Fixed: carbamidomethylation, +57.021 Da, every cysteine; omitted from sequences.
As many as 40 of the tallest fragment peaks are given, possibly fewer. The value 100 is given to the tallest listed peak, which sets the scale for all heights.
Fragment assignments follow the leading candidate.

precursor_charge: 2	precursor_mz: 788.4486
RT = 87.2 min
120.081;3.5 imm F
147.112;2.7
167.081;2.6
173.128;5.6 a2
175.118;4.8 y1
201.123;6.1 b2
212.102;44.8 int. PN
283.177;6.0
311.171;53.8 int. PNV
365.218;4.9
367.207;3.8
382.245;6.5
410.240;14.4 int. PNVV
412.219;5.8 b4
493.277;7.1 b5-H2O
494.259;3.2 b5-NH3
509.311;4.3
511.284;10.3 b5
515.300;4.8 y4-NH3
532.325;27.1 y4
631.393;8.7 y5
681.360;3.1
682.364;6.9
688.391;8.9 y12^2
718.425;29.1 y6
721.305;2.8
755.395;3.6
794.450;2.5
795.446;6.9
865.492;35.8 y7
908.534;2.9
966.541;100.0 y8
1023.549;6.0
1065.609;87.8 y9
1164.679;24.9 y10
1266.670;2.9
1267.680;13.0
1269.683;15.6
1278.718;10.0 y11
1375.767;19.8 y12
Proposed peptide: VTPNVVTFSVPFLR
ID confidence: very strong, 99%
Elemental formula: C75H118N18O19
Calculated mass: 1574.8821 Da
Matched intensity: 84%
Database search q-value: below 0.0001
Taxon: Sordaria macrospora
Neutral mass: 1574.883 Da
Residues whose order the peaks leave open: V1-T2, P11-L13

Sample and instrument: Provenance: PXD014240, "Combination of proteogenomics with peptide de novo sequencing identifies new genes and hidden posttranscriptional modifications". The sample was prepared from Sordaria macrospora. Sample conditions: strain: R19027 (wild type); genotype: wild type; genome: PRJNA391581; material: mycelium; time: 7 days; medium: BMM liquid medium; method: trypsin digestion, pH 8. Digestion: trypsin.